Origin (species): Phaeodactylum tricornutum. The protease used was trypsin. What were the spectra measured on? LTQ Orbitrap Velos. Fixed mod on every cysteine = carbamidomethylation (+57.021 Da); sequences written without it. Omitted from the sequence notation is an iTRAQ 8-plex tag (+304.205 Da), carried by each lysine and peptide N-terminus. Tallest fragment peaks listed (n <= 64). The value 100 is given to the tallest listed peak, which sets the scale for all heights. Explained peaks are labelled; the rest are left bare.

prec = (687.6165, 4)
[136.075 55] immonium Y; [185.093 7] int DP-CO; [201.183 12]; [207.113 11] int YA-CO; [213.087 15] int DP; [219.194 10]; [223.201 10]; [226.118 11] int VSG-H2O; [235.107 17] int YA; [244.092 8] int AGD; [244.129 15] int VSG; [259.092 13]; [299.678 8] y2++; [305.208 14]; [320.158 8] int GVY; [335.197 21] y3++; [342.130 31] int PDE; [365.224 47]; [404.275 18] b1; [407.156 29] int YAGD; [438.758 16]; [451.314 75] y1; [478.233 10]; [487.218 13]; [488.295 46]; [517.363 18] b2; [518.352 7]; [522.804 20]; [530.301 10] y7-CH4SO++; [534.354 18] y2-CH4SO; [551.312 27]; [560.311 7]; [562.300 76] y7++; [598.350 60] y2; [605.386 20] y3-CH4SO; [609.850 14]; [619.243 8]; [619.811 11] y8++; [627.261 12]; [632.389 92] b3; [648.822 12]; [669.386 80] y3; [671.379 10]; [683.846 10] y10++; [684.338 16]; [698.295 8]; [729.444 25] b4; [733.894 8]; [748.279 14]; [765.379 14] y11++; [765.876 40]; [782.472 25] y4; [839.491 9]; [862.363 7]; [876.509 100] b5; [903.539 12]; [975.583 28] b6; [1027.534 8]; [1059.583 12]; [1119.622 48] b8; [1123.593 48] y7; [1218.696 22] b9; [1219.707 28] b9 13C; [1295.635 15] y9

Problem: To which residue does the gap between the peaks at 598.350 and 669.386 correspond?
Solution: The step is 71.036; alanine (A) has residue mass 71.037 and matches it.

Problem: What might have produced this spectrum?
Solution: VIDPFVSGVYAGDPDELAM(+15.99)K 0.99

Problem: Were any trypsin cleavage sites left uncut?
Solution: The peptide contains none.